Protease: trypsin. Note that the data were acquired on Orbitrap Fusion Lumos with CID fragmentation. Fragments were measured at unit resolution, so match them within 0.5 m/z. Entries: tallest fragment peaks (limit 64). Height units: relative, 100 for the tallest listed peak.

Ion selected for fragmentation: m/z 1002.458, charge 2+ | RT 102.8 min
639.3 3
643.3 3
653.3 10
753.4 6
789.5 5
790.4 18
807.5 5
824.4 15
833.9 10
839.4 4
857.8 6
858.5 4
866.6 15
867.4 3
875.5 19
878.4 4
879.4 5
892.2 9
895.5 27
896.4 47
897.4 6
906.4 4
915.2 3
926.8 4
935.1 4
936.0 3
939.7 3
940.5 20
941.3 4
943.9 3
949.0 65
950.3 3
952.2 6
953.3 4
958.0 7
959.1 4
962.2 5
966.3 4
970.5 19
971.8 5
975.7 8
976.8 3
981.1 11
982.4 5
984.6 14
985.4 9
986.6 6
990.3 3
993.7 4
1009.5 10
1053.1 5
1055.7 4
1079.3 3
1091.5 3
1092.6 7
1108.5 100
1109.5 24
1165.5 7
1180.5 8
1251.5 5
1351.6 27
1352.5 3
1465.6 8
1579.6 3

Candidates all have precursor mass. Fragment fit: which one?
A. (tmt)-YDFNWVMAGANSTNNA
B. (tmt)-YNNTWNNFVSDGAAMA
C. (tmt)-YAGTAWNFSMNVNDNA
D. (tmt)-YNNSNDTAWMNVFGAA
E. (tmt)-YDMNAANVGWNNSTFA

E
Matched b and y ions by option: 1 for A, 1 for B, 2 for C, 3 for D and 15 for E.

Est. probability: 0.99
Peak labels:
| m/z | ion |
|---|---|
| 653.3 | y6+ |
| 839.4 | y7+ |
| 896.4 | y8+ |
| 1109.5 | y10+ |
| 1180.5 | y11+ |
| 1251.5 | y12+ |
| 639.3 | b3+ |
| 753.4 | b4+ |
| 824.4 | b5+ |
| 895.5 | b6+ |
| 1009.5 | b7+ |
| 1108.5 | b8+ |
| 1165.5 | b9+ |
| 1351.6 | b10+ |
| 1465.6 | b11+ |
| 1579.6 | b12+ |
| 879.4 | y8-NH3+ |
| 1092.6 | y10-NH3+ |
| 807.5 | b5-NH3+ |
| 897.4 | y8+ isotope |
| 1352.5 | b10+ isotope |